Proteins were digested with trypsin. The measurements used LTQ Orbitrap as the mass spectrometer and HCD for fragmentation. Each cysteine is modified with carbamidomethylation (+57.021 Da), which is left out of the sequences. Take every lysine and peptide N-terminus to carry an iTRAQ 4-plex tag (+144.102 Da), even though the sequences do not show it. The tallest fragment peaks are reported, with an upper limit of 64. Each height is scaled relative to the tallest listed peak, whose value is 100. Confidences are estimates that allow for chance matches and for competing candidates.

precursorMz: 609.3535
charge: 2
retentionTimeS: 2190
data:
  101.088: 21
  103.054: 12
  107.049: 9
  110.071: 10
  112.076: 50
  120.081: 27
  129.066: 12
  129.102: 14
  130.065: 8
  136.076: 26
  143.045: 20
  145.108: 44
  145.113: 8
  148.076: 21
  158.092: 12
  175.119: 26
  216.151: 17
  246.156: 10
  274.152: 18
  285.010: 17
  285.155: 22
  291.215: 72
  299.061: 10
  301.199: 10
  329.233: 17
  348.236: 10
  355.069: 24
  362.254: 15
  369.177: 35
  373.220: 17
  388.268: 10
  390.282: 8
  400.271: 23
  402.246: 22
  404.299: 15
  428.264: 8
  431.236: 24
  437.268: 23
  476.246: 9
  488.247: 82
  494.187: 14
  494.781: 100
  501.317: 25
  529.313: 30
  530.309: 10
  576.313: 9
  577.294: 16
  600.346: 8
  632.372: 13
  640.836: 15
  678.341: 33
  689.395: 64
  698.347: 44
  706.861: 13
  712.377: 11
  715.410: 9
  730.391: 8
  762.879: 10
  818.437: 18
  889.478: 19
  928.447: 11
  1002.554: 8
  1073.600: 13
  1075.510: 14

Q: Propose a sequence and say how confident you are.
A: ALAEGGSILSR
Probability: 0.99

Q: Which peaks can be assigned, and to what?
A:
175.12,y1
632.37,y6
689.40,y7
818.44,y8
889.48,y9
1002.55,y10
216.15,b1
329.23,b2
400.27,b3
529.31,b4
730.39,b7
158.09,y1-NH3
712.38,b7-H2O
501.32,a4
600.35,precursor-H2O++
145.11,cleaved tag

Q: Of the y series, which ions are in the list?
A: y1, y6, y7, y8, y9 and y10.